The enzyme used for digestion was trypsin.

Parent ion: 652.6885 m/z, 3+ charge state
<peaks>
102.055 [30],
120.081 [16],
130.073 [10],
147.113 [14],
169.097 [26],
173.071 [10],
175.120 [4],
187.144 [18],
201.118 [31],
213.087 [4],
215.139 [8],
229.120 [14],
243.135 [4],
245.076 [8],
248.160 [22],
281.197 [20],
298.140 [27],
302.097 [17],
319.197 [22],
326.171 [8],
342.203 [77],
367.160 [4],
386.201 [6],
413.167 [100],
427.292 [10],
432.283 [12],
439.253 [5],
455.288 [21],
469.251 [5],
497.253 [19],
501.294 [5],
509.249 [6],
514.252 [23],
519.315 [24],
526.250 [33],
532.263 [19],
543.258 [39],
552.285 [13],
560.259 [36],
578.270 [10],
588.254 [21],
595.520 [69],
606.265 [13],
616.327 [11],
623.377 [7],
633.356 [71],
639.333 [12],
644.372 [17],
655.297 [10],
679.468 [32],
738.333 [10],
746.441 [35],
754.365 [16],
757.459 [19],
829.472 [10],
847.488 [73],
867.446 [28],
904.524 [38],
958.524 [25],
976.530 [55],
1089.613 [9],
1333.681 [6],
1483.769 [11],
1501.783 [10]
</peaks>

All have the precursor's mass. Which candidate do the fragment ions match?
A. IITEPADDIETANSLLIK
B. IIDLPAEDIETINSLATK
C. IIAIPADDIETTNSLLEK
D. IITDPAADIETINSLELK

Answer: B

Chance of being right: 0.98
Interpreted peaks:
immonium E	102.055
y1	147.113
y2	248.160
PAE internal	298.140
y3	319.197
DLP internal	326.171
b3	342.203
NSLA internal	386.201
PAED internal	413.167
a4	427.292
y4	432.283
IDLP internal	439.253
b4	455.288
y5	519.315
PAEDI internal	526.250
y6-NH3	616.327
b6	623.377
y6	633.356
PAEDIE internal	655.297
y7	746.441
y8-H2O	829.472
y8	847.488
b8	867.446
y9-H2O	958.524
y9	976.530
y10	1089.613
y12	1333.681
y14-H2O	1483.769
y14	1501.783
Likely also present: DGEVFLLENLR (2+, m/z 652.85): y1 175.120, b3 302.097, y5 644.372, y6 757.459, y7 904.524